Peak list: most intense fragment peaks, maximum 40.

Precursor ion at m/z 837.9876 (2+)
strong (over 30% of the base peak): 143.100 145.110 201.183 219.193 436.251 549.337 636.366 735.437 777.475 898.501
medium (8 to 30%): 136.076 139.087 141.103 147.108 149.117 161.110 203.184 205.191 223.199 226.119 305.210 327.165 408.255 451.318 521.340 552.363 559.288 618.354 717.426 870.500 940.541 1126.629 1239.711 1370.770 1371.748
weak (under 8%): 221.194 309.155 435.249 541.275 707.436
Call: (+304.21)-MLSVYPQTK(+304.21)
Conf.: 99%
Formula: C62[13C]14H127N17[15N]2O20S | Precursor mass error: -1.8 ppm | Matched intensity: 57% | Backbone bonds with an ion: 7 of 8 | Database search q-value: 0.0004 | Protein match: Hemoglobin, alpha embryonic 5 (A0A3Q1EWQ7) | Measured neutral mass: 1673.961 Da | Order taken from the database: P6-Q7
Interpreted peaks:
mz,ion
136.076,Y immonium
226.119,internal PQ
305.210,whole tag
309.155,internal PQT-H2O
327.165,internal PQT
408.255,a1
436.251,b1
451.318,y1
521.340,a2
549.337,b2
552.363,y2
618.354,b3-H2O
636.366,b3
707.436,a4
717.426,b4-H2O
735.437,b4
777.475,y4
870.500,a5
898.501,b5
940.541,y5
1126.629,y7
1239.711,y8

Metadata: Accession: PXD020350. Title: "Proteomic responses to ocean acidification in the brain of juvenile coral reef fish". Sample species: Acanthochromis polyacanthus. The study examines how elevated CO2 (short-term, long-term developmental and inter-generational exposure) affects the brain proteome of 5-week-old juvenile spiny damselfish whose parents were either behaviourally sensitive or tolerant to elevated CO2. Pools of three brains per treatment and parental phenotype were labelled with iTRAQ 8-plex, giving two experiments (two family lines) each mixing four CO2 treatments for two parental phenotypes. Experimental condition: material: whole brain; time: juvenile, 5 weeks old; extract: protein, tryptic peptides, SCX fractionated; mixed channels: control and elevated CO2 (short-term, long-term, inter-generational) for sensitive and tolerant parental phenotypes. Protein cleavage by trypsin. The spectra were recorded on Q Exactive HF.